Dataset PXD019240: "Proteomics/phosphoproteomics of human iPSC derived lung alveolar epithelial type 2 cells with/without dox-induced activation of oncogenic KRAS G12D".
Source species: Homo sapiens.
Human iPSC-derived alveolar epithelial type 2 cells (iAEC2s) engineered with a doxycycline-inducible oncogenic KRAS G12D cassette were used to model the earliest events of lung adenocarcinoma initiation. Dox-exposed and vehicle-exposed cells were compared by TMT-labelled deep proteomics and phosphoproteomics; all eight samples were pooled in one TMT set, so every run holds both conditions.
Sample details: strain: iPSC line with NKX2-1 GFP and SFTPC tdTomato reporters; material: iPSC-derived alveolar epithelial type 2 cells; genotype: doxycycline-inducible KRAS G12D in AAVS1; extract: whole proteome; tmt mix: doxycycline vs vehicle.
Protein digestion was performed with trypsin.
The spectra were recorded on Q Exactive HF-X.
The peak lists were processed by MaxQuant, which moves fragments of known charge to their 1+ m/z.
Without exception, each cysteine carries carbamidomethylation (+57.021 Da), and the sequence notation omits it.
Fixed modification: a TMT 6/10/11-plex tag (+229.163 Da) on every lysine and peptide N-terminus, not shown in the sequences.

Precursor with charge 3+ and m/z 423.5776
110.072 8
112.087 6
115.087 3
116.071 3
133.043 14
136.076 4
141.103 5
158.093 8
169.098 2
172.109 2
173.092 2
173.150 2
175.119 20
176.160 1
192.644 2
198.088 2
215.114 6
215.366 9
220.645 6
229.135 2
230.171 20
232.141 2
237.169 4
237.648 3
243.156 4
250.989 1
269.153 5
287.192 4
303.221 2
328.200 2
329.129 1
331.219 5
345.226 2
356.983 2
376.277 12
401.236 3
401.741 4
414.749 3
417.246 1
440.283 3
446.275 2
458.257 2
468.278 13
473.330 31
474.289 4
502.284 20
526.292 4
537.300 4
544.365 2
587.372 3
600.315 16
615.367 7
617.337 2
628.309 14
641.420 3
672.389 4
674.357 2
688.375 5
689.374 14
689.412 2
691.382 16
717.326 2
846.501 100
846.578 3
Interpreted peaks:
immonium H: 110.07
immonium C(cam): 133.04
cleaved tag: 230.17
y2++: 237.17
a1+: 303.22
internal-CPA: 329.13
b1+: 331.22
y1+: 376.28
a2+: 440.28
b2+: 468.28
y2+: 473.33
y3+: 544.37
a3+: 600.32
b3+: 628.31
y4+: 641.42
Possible identities:
1) THCPAPK: 0.99
Modified residues: only the fixed ones
Precursor mass error: -0.2 ppm
Intensity explained: 32%
Cleavages seen: 6 of 6
Source protein: Plexin-A3 (PLXNA3, P51805)
Location: 818-824
Species: Homo sapiens
Stretches of unproven order: none